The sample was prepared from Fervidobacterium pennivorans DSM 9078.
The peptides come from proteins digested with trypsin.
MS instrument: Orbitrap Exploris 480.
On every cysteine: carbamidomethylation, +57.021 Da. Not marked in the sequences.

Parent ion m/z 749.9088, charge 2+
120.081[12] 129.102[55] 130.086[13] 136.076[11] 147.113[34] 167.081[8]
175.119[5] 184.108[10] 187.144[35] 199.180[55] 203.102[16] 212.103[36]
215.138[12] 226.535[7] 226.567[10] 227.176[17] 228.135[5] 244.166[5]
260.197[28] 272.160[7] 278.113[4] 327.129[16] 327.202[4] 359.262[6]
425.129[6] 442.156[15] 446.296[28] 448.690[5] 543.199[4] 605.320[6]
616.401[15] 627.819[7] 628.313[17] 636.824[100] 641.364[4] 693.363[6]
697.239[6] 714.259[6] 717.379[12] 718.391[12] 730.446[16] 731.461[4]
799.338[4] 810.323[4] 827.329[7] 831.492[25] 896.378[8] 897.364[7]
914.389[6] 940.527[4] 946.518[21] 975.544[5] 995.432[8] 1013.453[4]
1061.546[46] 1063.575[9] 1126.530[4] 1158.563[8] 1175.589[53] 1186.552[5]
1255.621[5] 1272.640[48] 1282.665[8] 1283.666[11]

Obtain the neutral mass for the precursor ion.
The calculation (m/z − 1.00728) × 2 returns 1497.803 Da.

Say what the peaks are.
147.113 (y1), 260.197 (y2), 359.262 (y3), 446.296 (y4), 616.401 (y6), 730.446 (y7), 831.492 (y8), 946.518 (y9), 1061.546 (y10), 1175.589 (y11), 1272.640 (y12), 636.824 (y12^2), 693.363 (y13^2), 227.176 (b2), 129.102 (y1-18), 130.086 (y1-17), 1158.563 (y11-17), 1255.621 (y12-17), 627.819 (y12-18^2), 628.313 (y12-17^2), 199.180 (a2), 184.108 (int. PN-28), 212.103 (int. PN), 327.129 (int. PND), 442.156 (int. PNDD)

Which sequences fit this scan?
ILPNDDTNGISVLK
Chance of being right: 99%

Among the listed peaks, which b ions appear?
b2.

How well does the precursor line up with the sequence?
With a calculated m/z of 749.9092, the error comes to -0.6 ppm.